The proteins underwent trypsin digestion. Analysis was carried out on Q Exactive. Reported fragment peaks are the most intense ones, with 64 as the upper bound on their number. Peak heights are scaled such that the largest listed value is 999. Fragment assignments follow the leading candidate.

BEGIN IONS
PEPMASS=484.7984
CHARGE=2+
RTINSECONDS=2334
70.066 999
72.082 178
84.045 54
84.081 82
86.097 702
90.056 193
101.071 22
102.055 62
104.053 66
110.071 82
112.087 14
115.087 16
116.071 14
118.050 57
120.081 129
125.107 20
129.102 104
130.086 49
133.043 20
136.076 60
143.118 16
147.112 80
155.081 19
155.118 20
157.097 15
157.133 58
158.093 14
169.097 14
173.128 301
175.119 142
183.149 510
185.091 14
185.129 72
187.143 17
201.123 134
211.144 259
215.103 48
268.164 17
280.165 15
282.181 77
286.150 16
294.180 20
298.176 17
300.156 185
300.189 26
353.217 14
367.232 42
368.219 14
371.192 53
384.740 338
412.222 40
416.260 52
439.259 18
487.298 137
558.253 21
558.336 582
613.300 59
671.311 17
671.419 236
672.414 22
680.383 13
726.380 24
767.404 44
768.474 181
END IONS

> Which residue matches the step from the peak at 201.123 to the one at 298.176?
Peak-to-peak difference 97.053; matches proline (P), residue mass 97.053.

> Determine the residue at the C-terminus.
R, arginine.

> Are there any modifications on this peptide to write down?
No modifications to list.

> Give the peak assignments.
{"immonium P": 70.066, "immonium Q-NH3": 84.045, "immonium L/I": 86.097, "immonium Q": 101.071, "immonium R-NH3": 112.087, "int SP-CO": 157.097, "int LA-CO": 157.133, "y1-NH3": 158.093, "a2": 173.128, "y1": 175.119, "int PL-CO": 183.149, "int SP": 185.091, "int LA": 185.129, "b2": 201.123, "int PL": 211.144, "b3-H2O": 280.165, "int PLA": 282.181, "y2-NH3": 286.150, "b3": 298.176, "int PLAA": 353.217, "y7++": 384.740, "y3": 416.260, "y4": 487.298, "y5": 558.336, "y6": 671.419, "y7": 768.474}

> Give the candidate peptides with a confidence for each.
LSPLAALQR, probability 99%

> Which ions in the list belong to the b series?
b2 and b3.

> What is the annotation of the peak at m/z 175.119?
m/z 175.119, ion y1, the last residue (R), charge 1+.

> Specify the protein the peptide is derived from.
Outer membrane protein, OMP85 family (MXAN_6464, Q1CYD6), residues 552 to 560.